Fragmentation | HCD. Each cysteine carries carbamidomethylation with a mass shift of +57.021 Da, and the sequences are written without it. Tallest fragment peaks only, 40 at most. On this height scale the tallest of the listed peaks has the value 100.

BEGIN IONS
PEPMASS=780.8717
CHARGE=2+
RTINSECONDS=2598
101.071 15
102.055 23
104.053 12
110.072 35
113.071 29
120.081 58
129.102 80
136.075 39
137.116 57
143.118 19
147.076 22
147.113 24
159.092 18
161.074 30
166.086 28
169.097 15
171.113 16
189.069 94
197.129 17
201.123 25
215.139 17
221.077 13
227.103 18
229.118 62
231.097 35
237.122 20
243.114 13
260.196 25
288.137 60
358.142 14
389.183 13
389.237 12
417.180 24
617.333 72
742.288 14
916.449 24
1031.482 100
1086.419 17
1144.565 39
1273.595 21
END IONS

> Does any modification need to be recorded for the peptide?
Yes. The peptide carries the following: deamidation on N6.

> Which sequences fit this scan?
GMVELN[+0.9840]GNQPMEIK
Probability: 98%

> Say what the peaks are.
147.113 y1, 260.196 y2, 389.237 y3, 617.333 y5, 916.449 y8, 1031.482 y9, 1144.565 y10, 189.069 b2, 288.137 b3, 417.180 b4, 129.102 y1-H2O, 161.074 a2, 389.183 a4, 201.123 VE-CO internal, 229.118 VE internal, 358.142 PME internal, 101.071 imm(Q), 102.055 imm(E), 104.053 imm(M)

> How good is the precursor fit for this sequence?
We calculate m/z 780.8735, so the error is -2.3 ppm.